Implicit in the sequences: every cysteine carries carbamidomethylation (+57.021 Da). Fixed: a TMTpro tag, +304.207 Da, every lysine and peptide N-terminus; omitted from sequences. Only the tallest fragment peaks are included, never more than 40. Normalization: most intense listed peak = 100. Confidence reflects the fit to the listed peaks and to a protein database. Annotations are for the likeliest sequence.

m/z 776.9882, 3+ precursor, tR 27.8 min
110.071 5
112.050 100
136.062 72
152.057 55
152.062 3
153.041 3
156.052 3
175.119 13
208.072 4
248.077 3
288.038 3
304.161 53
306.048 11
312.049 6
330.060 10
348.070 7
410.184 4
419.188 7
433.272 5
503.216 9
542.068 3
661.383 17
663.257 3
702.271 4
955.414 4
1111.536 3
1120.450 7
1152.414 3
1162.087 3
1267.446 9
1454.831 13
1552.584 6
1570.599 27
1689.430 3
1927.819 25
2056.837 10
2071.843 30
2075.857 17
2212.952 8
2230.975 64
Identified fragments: 175.119 (y_1), 304.161 (y_2), 419.188 (y_3), 663.257 (y_5), 410.184 (y_6(2+)), 503.216 (y_8(2+)), 1120.450 (y_9), 433.272 (b_1), 661.383 (b_3), 1570.599 (y_13-98), 1111.536 (b_7-98), 1927.819 (b_14-98), 110.071 (immonium H)
Candidate: QLDHES[Phospho]DDADREDDER
Probability correct: 0.99
Also possible: none
Modified residues: phosphorylation on S6
Chemical formula: C82[13C]7H139N26[15N]2O43P
Theoretical neutral mass: 2327.9464 Da
Share of listed intensity explained: 28%
Bond coverage: 9 of 15
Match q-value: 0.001

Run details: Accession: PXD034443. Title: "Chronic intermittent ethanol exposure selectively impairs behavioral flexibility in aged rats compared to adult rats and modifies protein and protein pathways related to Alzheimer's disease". Species: Rattus norvegicus. Conditions of this sample: material: hippocampus; time: young adult (8 weeks old at start); extract: phosphopeptide enrichment; tmt mix: ethanol gavage and water gavage rats; fraction: 10. The digestion used trypsin. Mass spectrometer: Q Exactive HF.